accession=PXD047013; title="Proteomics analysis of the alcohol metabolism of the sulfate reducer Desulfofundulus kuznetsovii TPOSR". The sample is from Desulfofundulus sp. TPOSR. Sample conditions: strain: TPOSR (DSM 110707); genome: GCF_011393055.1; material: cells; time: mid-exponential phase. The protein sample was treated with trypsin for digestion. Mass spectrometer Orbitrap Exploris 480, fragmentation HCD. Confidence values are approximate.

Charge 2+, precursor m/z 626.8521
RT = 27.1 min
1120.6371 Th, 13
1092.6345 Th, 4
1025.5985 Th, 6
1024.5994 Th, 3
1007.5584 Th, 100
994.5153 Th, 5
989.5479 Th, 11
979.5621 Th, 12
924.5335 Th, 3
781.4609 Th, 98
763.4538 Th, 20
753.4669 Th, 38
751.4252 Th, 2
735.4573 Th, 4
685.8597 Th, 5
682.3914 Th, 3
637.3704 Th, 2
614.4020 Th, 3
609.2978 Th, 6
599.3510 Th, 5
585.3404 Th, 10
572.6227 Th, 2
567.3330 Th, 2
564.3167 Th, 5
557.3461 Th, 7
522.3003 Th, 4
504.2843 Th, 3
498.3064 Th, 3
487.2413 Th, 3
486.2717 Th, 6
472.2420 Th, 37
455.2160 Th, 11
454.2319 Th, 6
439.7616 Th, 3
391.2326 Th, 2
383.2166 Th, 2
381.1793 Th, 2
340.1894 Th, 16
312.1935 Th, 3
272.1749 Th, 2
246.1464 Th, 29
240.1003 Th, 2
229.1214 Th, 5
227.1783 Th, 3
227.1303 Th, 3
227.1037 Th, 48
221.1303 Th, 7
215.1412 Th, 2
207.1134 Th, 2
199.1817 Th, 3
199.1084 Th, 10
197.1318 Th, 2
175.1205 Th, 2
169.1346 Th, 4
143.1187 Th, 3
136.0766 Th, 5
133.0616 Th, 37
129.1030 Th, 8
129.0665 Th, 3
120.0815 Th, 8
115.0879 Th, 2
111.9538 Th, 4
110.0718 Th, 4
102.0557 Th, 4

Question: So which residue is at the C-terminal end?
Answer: The residue is asparagine (N).

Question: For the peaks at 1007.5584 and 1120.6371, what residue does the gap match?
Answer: That is a gap of 113.0787, so it matches leucine or isoleucine (L/I) (residue mass 113.0841).

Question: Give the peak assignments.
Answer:
102.0557 → a(1)
133.0616 → y(1)
169.1346 → int. VP-CO
197.1318 → int. VP
199.1084 → int. PE-CO
227.1037 → int. PE
229.1214 → y(2)-NH3
246.1464 → y(2)
340.1894 → int. PEI
391.2326 → b(7)^2
439.7616 → b(8)^2
454.2319 → y(4)-H2O
455.2160 → y(4)-NH3
472.2420 → y(4)
486.2717 → b(4)
504.2843 → b(9)^2
557.3461 → a(5)
567.3330 → b(5)-H2O
585.3404 → b(5)
682.3914 → b(6)
753.4669 → a(7)
763.4538 → b(7)-H2O
781.4609 → b(7)
979.5621 → a(9)
989.5479 → b(9)-H2O
1007.5584 → b(9)
1120.6371 → b(10)

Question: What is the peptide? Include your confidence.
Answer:
  ETVRVPVPEIN (confidence 0.99)